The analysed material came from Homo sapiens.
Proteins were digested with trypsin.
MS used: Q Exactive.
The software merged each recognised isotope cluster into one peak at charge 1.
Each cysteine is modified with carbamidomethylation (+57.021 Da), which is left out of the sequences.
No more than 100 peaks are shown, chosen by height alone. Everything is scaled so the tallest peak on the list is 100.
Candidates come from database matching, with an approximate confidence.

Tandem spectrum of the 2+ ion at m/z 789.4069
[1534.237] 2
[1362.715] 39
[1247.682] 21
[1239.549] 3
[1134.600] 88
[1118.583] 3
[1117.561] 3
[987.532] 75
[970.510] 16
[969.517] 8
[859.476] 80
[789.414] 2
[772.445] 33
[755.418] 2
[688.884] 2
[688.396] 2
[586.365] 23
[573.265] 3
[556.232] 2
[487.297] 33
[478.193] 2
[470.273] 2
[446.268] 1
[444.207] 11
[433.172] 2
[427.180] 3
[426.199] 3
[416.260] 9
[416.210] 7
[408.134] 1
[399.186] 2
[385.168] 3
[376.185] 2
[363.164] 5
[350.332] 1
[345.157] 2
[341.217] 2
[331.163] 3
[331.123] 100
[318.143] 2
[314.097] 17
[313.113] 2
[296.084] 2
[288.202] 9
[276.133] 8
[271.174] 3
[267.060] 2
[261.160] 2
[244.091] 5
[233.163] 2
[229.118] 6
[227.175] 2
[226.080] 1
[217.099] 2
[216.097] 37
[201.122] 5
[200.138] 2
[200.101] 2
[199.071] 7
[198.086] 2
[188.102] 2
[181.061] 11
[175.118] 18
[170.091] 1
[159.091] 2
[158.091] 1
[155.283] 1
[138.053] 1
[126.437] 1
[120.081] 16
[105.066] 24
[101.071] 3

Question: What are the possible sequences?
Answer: SQDLFQSWVAQLR, very strong

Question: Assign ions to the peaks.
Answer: 101.071 (Q immonium), 120.081 (F immonium), 158.091 (y1-17), 159.091 (W immonium), 175.118 (y1), 188.102 (a2), 198.086 (b2-18), 199.071 (b2-17), 200.101 (internal AQ), 201.122 (internal DL-28), 216.097 (b2), 217.099 (b2 13C), 229.118 (internal DL), 233.163 (internal LF-28), 244.091 (internal QD), 261.160 (internal LF), 271.174 (y2-17), 276.133 (internal FQ), 288.202 (y2), 313.113 (b3-18), 314.097 (b3-17), 331.123 (b3), 345.157 (internal FQS-18), 363.164 (internal FQS), 376.185 (internal DLF), 416.210 (a4), 416.260 (y3), 426.199 (b4-18), 427.180 (b4-17), 444.207 (b4), 470.273 (y4-17), 487.297 (y4), 573.265 (b5-18), 586.365 (y5), 755.418 (y6-17), 772.445 (y6), 859.476 (y7), 969.517 (y8-18), 970.510 (y8-17), 987.532 (y8), 1134.600 (y9), 1247.682 (y10), 1362.715 (y11)

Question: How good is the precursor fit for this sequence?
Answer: Compared with the calculated m/z (789.4072), the error amounts to -0.3 ppm.

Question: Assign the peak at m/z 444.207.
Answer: It is b4 at m/z 444.207: the first 4 residues (SQDL), charge 1+.